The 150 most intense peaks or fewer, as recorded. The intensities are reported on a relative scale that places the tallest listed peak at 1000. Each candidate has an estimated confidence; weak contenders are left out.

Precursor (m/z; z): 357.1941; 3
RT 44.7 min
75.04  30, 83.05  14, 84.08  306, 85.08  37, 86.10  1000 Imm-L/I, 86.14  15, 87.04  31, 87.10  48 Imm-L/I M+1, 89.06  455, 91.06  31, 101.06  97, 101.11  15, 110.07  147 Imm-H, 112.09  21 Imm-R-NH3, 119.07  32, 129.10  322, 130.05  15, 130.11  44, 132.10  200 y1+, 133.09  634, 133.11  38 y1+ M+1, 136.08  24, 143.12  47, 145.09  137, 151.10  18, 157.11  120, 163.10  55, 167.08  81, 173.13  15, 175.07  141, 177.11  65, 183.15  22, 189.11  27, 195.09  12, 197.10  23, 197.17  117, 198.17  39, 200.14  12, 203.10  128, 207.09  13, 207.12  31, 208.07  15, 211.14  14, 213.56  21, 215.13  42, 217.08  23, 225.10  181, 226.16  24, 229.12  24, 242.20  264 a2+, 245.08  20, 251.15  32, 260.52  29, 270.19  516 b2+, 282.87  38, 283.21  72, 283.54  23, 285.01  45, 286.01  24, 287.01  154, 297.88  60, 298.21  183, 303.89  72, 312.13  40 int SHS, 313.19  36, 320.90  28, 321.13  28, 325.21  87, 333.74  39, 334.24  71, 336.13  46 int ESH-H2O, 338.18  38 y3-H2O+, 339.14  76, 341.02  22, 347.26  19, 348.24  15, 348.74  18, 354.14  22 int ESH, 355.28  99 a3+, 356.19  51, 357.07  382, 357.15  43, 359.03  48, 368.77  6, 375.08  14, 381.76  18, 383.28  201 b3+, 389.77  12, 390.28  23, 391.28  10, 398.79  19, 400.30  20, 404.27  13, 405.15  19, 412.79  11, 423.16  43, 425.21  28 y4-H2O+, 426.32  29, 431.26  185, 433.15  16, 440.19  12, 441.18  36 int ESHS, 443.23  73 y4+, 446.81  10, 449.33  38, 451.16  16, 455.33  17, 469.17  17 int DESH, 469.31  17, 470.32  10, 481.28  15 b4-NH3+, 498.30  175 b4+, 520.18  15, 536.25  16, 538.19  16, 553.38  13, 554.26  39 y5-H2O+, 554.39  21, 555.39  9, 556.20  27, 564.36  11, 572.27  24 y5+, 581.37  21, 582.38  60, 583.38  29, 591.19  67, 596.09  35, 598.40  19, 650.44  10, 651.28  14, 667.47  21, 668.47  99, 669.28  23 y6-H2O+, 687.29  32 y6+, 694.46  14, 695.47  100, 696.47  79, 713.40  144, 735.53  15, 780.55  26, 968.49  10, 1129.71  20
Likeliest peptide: RILDESHSI, 0.99
Modified residues: none | Precursor mass error: +3.8 ppm | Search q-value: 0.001 | Protein match: Chromodomain-helicase-DNA-binding protein 8 (CHD8, Q9HCK8) | Protein's organism: Homo sapiens

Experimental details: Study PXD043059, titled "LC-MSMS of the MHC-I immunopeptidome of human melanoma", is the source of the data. Species sampled: Homo sapiens. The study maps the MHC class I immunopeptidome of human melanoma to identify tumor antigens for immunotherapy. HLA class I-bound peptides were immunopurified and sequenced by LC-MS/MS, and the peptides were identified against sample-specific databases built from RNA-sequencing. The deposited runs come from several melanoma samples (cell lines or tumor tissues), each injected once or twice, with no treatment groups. Tissue or cell lysis in CHAPS buffer, MHC I immunoprecipitation with W6/32 antibody beads, acid elution, C18 stage-tip peptide isolation; nanoLC-MS/MS on Orbitrap (Q Exactive HF / HF-X), positive mode, data-dependent acquisition. Recorded for this sample: extract: MHC class I immunoprecipitated peptides. The peptides under study were measured in the absence of a protease digestion step.